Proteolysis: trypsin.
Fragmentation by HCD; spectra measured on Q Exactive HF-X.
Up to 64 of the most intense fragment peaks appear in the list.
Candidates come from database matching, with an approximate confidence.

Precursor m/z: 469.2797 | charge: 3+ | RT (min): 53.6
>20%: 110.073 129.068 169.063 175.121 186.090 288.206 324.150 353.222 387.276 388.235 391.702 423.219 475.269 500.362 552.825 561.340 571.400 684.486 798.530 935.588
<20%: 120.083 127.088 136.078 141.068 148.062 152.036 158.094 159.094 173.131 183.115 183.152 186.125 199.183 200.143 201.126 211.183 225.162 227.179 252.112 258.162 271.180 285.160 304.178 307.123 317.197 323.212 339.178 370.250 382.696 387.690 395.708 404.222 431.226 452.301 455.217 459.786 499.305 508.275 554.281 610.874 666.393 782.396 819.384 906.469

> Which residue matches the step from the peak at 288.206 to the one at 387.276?
Delta = 99.070; match: valine (V) (residue mass 99.068).

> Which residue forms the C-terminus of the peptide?
The residue is arginine (R).

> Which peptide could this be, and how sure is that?
GQVWHNLALVLR (0.99)

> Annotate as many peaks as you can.
immonium H 110.073, a2 158.094, immonium W 159.094, b2-NH3 169.063, y1 175.121, b2 186.090, int HN 252.112, y2-NH3 271.180, b3 285.160, y2 288.206, int WH 324.150, y3-NH3 370.250, y3 387.276, int VWH 423.219, y8-NH3^2 459.786, y4 500.362, y9-NH3^2 552.825, y9^2 561.340, y5 571.400, y10^2 610.874, y11-NH3^2 666.393, y6 684.486, y7 798.530, b8 906.469, y8 935.588

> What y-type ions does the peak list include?
y1, y2, y3, y4, y5, y6, y7, y8, y9 and y10.